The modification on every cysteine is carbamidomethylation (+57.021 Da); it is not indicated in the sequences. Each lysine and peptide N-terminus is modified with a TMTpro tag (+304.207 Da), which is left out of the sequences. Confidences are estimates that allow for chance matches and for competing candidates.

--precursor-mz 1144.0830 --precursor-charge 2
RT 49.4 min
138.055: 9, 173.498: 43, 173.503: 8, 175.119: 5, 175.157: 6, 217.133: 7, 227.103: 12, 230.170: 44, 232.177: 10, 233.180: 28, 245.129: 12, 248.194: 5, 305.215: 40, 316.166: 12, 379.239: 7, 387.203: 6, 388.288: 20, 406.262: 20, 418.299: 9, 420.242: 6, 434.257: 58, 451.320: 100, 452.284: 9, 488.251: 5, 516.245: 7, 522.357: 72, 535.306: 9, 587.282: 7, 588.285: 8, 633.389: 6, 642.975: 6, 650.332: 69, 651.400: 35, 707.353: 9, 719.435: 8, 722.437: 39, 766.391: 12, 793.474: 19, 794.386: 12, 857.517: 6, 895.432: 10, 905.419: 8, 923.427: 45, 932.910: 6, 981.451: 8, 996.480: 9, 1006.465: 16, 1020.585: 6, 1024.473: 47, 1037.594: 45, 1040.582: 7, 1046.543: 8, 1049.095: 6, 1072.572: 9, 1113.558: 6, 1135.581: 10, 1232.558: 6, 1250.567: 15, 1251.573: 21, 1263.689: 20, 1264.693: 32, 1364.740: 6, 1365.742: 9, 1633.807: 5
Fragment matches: 451.320 -> y1, 522.357 -> y2, 651.400 -> y3, 722.437 -> y4, 793.474 -> y5, 1037.594 -> y7, 1263.689 -> y9, 1364.740 -> y10, 434.257 -> b1, 535.306 -> b2, 650.332 -> b3, 707.353 -> b4, 794.386 -> b5, 923.427 -> b6, 1024.473 -> b7, 1250.567 -> b9, 633.389 -> y3-H2O, 905.419 -> b6-H2O, 1006.465 -> b7-H2O, 1232.558 -> b9-H2O, 406.262 -> a1, 766.391 -> a5, 895.432 -> a6, 996.480 -> a7, 217.133 -> int(PF-CO), 227.103 -> int(PE), 245.129 -> int(PF), 316.166 -> int(PFA), 387.203 -> int(PFAA), 516.245 -> int(PFAAE), 587.282 -> int(PFAAEA), 305.215 -> cleaved tag, 1251.573 -> b9 M+1, 1365.742 -> y10 M+1
Suggested sequence: ETDGSETPEPFAAEAK
Confidence in the match: very high
PTMs: only the fixed ones
Molecular formula: C87[13C]14H157N19[15N]4O36
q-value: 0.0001
Protein: Staphylococcal nuclease domain-containing protein 1 (Snd1, Q66X93)
Residues: 233-248
Measured neutral mass: 2286.151 Da
Residues the ladder does not order: P8-E9, P10-F11

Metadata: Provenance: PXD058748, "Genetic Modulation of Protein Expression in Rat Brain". Sample: Rattus norvegicus. Conditions of this sample: material: whole brain. Digestion was done with trypsin. The fragmentation method was HCD, and the measurements were made on Orbitrap Fusion.